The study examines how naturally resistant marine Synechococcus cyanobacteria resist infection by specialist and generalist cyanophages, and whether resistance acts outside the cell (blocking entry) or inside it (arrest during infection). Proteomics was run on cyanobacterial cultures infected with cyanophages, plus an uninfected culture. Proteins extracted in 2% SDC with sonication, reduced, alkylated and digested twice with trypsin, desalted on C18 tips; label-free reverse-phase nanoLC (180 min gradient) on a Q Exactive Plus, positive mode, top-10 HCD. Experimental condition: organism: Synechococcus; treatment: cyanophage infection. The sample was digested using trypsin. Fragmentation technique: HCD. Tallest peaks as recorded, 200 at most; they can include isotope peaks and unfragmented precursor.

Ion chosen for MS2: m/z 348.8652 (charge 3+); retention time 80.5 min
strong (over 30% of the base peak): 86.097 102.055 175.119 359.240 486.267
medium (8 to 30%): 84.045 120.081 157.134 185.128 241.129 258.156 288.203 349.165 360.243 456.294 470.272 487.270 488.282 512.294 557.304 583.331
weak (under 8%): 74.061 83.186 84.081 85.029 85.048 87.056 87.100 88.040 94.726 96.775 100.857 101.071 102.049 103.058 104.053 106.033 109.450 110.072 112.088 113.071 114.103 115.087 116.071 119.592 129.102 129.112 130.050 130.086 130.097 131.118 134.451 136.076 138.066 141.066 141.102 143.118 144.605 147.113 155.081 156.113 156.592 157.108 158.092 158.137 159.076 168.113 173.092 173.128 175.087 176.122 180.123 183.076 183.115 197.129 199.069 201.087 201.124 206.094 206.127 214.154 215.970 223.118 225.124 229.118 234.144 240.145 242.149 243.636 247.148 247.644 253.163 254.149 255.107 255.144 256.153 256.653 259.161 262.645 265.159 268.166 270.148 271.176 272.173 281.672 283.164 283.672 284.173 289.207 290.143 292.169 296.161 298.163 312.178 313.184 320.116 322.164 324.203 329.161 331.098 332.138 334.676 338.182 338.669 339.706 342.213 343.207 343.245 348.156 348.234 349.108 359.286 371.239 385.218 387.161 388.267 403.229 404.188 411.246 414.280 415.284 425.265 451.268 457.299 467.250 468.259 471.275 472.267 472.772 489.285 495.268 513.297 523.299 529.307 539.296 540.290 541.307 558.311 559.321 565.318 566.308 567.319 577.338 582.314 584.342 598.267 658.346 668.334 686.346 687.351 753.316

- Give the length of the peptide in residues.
  A total of 9 residues.

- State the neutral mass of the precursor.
  Multiplying (m/z − 1.00728) by 3 gives a neutral mass of 1043.574 Da.

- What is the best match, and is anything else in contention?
  TRLDAEAIR
Est. probability: 0.95
Also possible: none

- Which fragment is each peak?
  y1 = 175.119 | y2 = 288.203 | y2²⁺ = 144.605 | y3 = 359.240 | y3²⁺ = 180.123 | y4 = 488.282 | y8²⁺ = 472.267 | b2 = 258.156 | b3 = 371.239 | b4 = 486.267 | b4²⁺ = 243.636 | b5 = 557.304 | b6 = 686.346 | y1-H2O = 157.108 | y1-NH3 = 158.092 | y2-NH3 = 271.176 | y3-NH3 = 342.213 | y4-H2O = 470.272 | y5-H2O = 541.307 | y6-NH3²⁺ = 329.161 | b2-H2O = 240.145 | b2-NH3 = 241.129 | b5-H2O = 539.296 | b5-H2O²⁺ = 270.148 | b6-H2O = 668.334 | a1 = 74.061 | a3 = 343.245 | a5 = 529.307 | internal AI-CO = 157.134 | internal AE-CO = 173.092 | internal AE-H2O = 183.076 | internal AI = 185.128 | internal AE = 201.087 | internal LD-CO = 201.124 | internal LD = 229.118 | internal RLD = 385.218 | immonium E-H2O = 84.045 | immonium L/I = 86.097 | immonium D = 88.040 | immonium E = 102.055 | immonium R-NH3 = 112.088 | immonium R = 129.112 | immonium E-H2O+i = 85.048 | immonium L/I+i = 87.100 | immonium E+i = 103.058 | internal AI-CO+i = 158.137 | y1+i = 176.122 | b2+i = 259.161 | y2+i = 289.207 | y3+i = 360.243 | y4-H2O+i = 471.275 | y8²⁺+i = 472.772 | b4+i = 487.270 | y4+i = 489.285 | b5+i = 558.311 | b6+i = 687.351

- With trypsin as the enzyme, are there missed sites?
  1, located after R2.

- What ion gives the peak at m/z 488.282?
  Peak m/z 488.282 -> y4: the last 4 residues (EAIR), charge 1+.

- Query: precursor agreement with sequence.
  Referenced to the computed m/z of 348.8647, the error is +1.4 ppm.

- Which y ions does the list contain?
  y1, y2, y3, y4 and y8.